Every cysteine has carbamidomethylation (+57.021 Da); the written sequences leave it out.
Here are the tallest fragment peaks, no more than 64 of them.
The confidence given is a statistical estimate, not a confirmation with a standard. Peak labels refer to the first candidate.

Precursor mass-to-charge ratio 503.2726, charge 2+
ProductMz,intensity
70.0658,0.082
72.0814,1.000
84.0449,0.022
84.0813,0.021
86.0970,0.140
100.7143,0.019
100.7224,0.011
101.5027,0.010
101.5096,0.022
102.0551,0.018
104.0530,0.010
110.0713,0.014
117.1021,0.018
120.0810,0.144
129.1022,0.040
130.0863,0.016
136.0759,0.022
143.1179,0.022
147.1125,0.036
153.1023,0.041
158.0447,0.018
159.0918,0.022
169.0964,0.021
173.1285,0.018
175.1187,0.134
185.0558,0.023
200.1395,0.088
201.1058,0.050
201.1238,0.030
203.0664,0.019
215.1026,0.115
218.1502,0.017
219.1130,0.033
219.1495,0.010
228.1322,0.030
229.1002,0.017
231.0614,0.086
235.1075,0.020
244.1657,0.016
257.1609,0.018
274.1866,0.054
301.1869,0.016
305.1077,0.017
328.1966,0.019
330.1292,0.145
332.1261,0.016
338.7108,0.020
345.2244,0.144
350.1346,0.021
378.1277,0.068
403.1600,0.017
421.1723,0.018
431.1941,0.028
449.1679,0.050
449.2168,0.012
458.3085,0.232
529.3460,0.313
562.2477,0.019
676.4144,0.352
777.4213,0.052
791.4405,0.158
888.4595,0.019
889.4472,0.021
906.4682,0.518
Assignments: Imm-V (72.08) | y8 (906.47) | y6 (676.41) | y5 (529.35) | y4 (458.31) | y7 (791.44) | b3 (330.13) | y3 (345.22) | Imm-F (120.08) | Imm-L/I (86.10) | y1 (175.12) | b2 (215.10) | int N[Deamidated]D (231.06) | int N[Deamidated]DF (378.13) | y2 (274.19) | int N[Deamidated]DFA (449.17) | int FA (219.11) | y8-NH3 (889.45) | y6²⁺ (338.71) | int N[Deamidated]D-CO (203.07) | y8-H2O (888.46) | y3-NH3 (328.20) | y2-NH3 (257.16)
Peptide matches:
  VN[Deamidated]DFALAVR | secure
Modifications: deamidation on N2; Monoisotopic mass: 1004.5291 Da; Precursor mass error: +1.5 ppm; Matched intensity: 79%; From protein: Cytochrome c oxidase subunit 5A, mitochondrial (PSYICH_LOCUS12015, A0A9P0GJI6); Protein positions: 89-97; Measured neutral mass: 1004.531 Da

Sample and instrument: Species of origin: Psylliodes chrysocephalus. Conditions of this sample: material: whole body, adult females (pool of 4). Proteins were proteolysed with trypsin. The mass spectrometer used was Q Exactive, with HCD as the fragmentation method.